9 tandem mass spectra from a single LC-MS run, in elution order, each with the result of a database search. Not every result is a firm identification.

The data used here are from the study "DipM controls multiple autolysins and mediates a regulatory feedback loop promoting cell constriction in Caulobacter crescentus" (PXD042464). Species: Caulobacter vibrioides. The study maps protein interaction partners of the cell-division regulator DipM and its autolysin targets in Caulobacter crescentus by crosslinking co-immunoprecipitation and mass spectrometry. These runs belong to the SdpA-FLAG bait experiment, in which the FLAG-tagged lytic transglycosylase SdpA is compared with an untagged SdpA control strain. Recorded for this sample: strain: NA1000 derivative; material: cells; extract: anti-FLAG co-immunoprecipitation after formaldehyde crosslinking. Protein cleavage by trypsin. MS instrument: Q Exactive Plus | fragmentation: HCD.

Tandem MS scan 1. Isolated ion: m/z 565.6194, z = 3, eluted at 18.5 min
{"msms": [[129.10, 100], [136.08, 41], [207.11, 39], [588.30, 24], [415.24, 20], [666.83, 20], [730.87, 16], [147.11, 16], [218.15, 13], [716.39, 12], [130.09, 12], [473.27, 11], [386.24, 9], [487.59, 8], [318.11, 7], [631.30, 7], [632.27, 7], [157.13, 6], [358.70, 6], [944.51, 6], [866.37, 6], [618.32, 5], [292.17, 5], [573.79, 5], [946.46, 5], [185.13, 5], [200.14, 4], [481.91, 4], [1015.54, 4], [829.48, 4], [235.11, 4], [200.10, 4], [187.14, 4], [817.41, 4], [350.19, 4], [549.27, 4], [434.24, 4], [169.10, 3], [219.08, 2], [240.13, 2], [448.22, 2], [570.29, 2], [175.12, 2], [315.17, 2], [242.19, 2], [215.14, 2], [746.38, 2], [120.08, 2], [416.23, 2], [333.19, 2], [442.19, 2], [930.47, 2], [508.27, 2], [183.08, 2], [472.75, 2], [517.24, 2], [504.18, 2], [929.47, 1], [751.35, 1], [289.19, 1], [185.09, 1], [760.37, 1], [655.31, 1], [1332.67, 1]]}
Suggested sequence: AYKADMADLKDSPAAK
Estimated confidence: 0.99
Error: +1.1 ppm
Explained intensity: 86%
Protein match: Lysozyme inhibitor LprI-like N-terminal domain-containing protein (CCNA_03089, A0A0H3CBD6)
What each peak is: y1-H2O at 129.10 | y1-NH3 at 130.09 | immonium Y at 136.08 | y1 at 147.11 | internal PA at 169.10 | internal SP at 185.09 | y2-H2O at 200.14 | a2 at 207.11 | y2 at 218.15 | b2 at 235.11 | internal PAA at 240.13 | internal LK at 242.19 | y3 at 289.19 | internal YK at 292.17 | internal KAD at 315.17 | internal ADM at 318.11 | y7-NH3²⁺ at 350.19 | y7²⁺ at 358.70 | y4 at 386.24 | y8²⁺ at 415.24 | b4-H2O at 416.23 | b4 at 434.24 | y9²⁺ at 472.75 | y5 at 473.27 | y14³⁺ at 487.59 | y10²⁺ at 508.27 | b5 at 549.27 | y6-H2O at 570.29 | y11²⁺ at 573.79 | y6 at 588.30 | y12²⁺ at 631.30 | b12²⁺ at 655.31 | y13²⁺ at 666.83 | y7 at 716.39 | y14²⁺ at 730.87 | b7 at 751.35 | y8 at 829.48 | b8 at 866.37 | y9 at 944.51 | y10 at 1015.54

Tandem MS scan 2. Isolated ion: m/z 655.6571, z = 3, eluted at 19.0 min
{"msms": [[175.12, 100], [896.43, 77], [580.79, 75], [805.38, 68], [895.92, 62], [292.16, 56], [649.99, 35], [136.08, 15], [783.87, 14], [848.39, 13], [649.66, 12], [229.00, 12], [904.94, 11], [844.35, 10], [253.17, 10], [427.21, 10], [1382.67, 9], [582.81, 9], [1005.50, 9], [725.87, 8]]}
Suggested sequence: LREAGYDVTVYDRHDR
Estimated confidence: 0.90
Error: -0.3 ppm
Explained intensity: 93%
Protein match: Glutamate synthase (NADPH) small chain GltD (gltD, A0A0H3CCY2)
What each peak is: immonium Y at 136.08 | y1 at 175.12 | b2-NH3 at 253.17 | y4²⁺ at 292.16 | y3 at 427.21 | y9²⁺ at 580.79 | parent-H2O³⁺ at 649.66 | parent-NH3³⁺ at 649.99 | y13²⁺ at 783.87 | b7 at 805.38 | y6-NH3 at 844.35 | y14²⁺ at 848.39 | b15²⁺ at 895.92 | b15²⁺ isotope at 896.43 | b9 at 1005.50 | b12 at 1382.67

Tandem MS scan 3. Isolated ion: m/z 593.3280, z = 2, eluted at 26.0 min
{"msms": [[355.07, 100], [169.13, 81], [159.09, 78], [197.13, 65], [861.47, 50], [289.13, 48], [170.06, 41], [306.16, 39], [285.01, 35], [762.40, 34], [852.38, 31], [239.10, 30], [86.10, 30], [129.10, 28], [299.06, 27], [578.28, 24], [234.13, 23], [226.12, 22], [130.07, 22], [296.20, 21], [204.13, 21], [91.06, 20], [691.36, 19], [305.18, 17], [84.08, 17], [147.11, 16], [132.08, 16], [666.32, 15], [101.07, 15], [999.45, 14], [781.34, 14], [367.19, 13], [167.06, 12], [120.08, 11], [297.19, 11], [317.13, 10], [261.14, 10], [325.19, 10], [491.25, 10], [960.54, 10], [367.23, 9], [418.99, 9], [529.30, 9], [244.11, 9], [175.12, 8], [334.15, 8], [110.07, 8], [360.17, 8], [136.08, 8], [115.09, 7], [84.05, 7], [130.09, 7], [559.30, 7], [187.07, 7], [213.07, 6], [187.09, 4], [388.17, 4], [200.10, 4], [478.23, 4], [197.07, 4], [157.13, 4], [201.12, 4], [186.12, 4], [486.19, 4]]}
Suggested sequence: GAPVVALSGETGK
Estimated confidence: 0.99
Error: +1.1 ppm
Explained intensity: 31%
Protein match: GTPase Der (der, A0A0H3CA55)
What each peak is: immonium E-H2O at 84.05 | immonium K-NH3 at 84.08 | immonium L/I at 86.10 | a2 at 101.07 | y1-H2O at 129.10 | y1-NH3 at 130.09 | y1 at 147.11 | y2-H2O at 186.12 | y2 at 204.13 | b3 at 226.12 | internal PVV at 296.20 | a4 at 297.19 | y3 at 305.18 | b4 at 325.19 | internal APVV at 367.23 | y5 at 491.25 | y11²⁺ at 529.30 | y6 at 578.28 | y7 at 691.36 | y8 at 762.40 | y9 at 861.47 | y10 at 960.54
Apparently also in the isolation window: WFADGNQYGK, charge 2, m/z 593.27; its peaks: b2 at 334.15 | y3 at 367.19 | y6 at 666.32 | y7 at 781.34 | y8 at 852.38 | y9 at 999.45

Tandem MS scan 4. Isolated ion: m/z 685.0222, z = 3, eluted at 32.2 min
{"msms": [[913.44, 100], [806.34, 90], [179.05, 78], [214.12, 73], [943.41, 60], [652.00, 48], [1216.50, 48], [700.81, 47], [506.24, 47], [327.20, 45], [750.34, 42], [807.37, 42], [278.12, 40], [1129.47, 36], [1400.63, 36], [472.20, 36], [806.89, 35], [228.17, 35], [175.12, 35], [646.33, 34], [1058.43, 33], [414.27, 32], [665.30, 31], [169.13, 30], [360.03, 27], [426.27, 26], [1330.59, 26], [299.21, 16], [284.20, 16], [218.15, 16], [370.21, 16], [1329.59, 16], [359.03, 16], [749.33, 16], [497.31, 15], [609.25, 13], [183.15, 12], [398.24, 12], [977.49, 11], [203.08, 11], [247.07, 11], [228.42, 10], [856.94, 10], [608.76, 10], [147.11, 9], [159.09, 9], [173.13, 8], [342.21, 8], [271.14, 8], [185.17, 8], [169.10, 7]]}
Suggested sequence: VKGGVLVALSADHGGADMAER
Estimated confidence: 0.99
Error: +1.2 ppm
Explained intensity: 68%
Protein match: Alkaline phosphatase (CCNA_02545, A0A0H3CCE1)
What each peak is: y1 at 175.12 | internal MA at 203.08 | internal GGV at 214.12 | b2 at 228.17 | internal DM at 247.07 | internal LVA at 284.20 | internal GGVL at 327.20 | b4 at 342.21 | y9²⁺ at 472.20 | y4 at 506.24 | y12²⁺ at 608.76 | y12²⁺ isotope at 609.25 | y20³⁺ at 652.00 | y13²⁺ at 665.30 | y14²⁺ at 700.81 | y7 at 749.33 | y15²⁺ at 750.34 | y8 at 806.34 | y16²⁺ at 806.89 | y19²⁺ at 913.44 | y9 at 943.41 | y20²⁺ at 977.49 | y10 at 1058.43 | y11 at 1129.47 | y12 at 1216.50 | y13 at 1329.59 | y13 isotope at 1330.59 | y14 at 1400.63

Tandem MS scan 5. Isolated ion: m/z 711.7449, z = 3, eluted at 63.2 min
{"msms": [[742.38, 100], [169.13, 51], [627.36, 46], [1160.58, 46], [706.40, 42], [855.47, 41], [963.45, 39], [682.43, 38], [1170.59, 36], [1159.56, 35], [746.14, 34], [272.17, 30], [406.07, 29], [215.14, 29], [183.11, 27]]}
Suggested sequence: ELLRPLLKEWLDQNLPR
Estimated confidence: 0.90
Error: +1.1 ppm
Explained intensity: 45%
Protein match: Pole-organizing protein popZ (popZ, A0A0H3C7Y4)
What each peak is: a2 at 215.14 | y2 at 272.17 | y5 at 627.36 | y6 at 742.38 | y7 at 855.47 | y9 at 1170.59

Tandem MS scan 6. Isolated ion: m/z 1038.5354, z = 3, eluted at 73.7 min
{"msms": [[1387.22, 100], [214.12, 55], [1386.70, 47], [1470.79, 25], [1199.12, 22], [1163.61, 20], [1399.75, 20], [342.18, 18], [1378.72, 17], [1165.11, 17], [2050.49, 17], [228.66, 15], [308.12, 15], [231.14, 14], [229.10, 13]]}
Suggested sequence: NVQPMFADLETGGVAIAHNGNLTNFLTLR
Estimated confidence: 0.60
What each peak is: b2 at 214.12 | internal PM at 229.10 | b3 at 342.18 | y22²⁺ at 1163.61 | y23²⁺ at 1199.12 | y26²⁺ at 1386.70 | y12 at 1399.75 | y13 at 1470.79

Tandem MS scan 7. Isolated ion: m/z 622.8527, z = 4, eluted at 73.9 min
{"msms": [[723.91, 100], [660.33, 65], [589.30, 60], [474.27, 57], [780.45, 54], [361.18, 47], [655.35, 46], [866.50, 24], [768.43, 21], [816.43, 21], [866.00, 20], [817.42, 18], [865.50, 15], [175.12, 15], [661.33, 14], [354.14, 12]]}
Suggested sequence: LRGEGAAILIVTHDLIGVADIADR
Estimated confidence: 0.90
Error: +0.3 ppm
Explained intensity: 95%
Protein match: ABC transporter, ATP-binding protein (CCNA_01586, A0A0H3C8C0)
What each peak is: y1 at 175.12 | internal THD at 354.14 | y3 at 361.18 | y4 at 474.27 | y5 at 589.30 | b7 at 655.35 | y6 at 660.33 | b14²⁺ at 723.91 | b8 at 768.43 | b15²⁺ at 780.45 | y8 at 816.43 | b17²⁺ at 865.50 | b17²⁺ isotope at 866.00 | b17²⁺ 2nd isotope at 866.50

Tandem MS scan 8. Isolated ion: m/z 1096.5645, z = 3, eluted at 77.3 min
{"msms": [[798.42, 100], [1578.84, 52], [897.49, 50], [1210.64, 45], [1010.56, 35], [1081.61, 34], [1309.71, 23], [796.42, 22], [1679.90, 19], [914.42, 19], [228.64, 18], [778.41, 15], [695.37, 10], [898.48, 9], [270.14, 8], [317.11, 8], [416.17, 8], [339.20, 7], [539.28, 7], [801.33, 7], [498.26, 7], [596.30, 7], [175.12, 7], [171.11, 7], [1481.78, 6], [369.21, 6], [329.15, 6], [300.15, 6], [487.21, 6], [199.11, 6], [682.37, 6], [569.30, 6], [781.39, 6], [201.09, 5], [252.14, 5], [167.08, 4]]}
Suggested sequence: SDNVAEQGLPGLAEAGVTPTAVEAIVPSYLYR
Estimated confidence: 0.90
Error: -0.1 ppm
Explained intensity: 84%
Protein match: NADH-ubiquinone oxidoreductase subunit (CCNA_03718, A0A0H3CCA7)
What each peak is: internal VA at 171.11 | y1 at 175.12 | internal TP at 199.11 | internal AE at 201.09 | internal PTA-H2O at 252.14 | internal PTA at 270.14 | internal VAE at 300.15 | b3 at 317.11 | internal DNV at 329.15 | internal PGLA at 339.20 | internal PTAV at 369.21 | b4 at 416.17 | b5 at 487.21 | internal PTAVE at 498.26 | internal PGLAEA at 539.28 | y12-NH3²⁺ at 682.37 | y6-NH3 at 781.39 | y6 at 798.42 | b8 at 801.33 | y7 at 897.49 | b9 at 914.42 | y8 at 1010.56 | y9 at 1081.61 | y10 at 1210.64 | y11 at 1309.71 | y13 at 1481.78 | y14 at 1578.84 | y15 at 1679.90

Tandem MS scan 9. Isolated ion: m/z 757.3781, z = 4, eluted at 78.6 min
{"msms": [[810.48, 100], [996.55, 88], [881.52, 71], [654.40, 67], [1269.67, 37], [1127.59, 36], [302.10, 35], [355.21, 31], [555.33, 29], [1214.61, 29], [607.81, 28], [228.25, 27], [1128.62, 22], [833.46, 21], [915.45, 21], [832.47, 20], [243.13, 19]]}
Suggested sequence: DGEPGEGKIFADLGEIEAAMDAGVVSLHAK
Estimated confidence: 0.90
Error: +4.3 ppm
Explained intensity: 75%
Protein match: DNA-directed RNA polymerase subunit beta' (rpoC, Q9AAU1)
What each peak is: internal EI at 243.13 | b3 at 302.10 | y3 at 355.21 | y5 at 555.33 | y6 at 654.40 | y8 at 810.48 | y9 at 881.52 | y10 at 996.55 | y11 at 1127.59 | y13 at 1269.67